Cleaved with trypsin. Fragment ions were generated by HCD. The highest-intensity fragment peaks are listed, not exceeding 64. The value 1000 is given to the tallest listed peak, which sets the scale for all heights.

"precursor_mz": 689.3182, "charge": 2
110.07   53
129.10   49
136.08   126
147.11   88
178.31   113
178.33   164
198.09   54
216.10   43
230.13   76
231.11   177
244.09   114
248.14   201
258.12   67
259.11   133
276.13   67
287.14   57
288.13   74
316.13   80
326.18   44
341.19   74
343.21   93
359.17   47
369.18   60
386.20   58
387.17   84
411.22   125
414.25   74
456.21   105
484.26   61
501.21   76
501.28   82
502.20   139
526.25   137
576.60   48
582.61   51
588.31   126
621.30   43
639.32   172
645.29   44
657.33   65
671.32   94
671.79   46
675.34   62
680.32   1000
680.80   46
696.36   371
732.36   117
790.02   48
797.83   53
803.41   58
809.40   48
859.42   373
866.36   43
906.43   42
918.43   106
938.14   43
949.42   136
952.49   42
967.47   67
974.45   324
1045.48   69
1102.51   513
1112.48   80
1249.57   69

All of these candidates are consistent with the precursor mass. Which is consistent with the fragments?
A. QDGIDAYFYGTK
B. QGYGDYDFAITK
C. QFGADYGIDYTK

Option: C; peptide: QFGADYGIDYTK. Looking at matched b and y ions, we get 3 for A, 2 for B and 10 for C.

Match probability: 99%
Matched peaks: 680.32 is prec-H2O^2 | 1102.51 is y10 | 859.42 is y7 | 696.36 is y6 | 974.45 is y8 | 248.14 is a2 | 502.20 is b5-NH3 | 526.25 is y4 | 949.42 is b9-H2O | 259.11 is b2-NH3 | 136.08 is Y immonium | 411.22 is y3 | 244.09 is int. GAD | 147.11 is y1 | 387.17 is b4-NH3 | 316.13 is b3-NH3 | 1112.48 is b10-H2O | 501.21 is b5-H2O | 1249.57 is y11 | 1045.48 is y9 | 258.12 is b2-H2O | 276.13 is b2 | 129.10 is y1-H2O | 680.80 is prec-NH3^2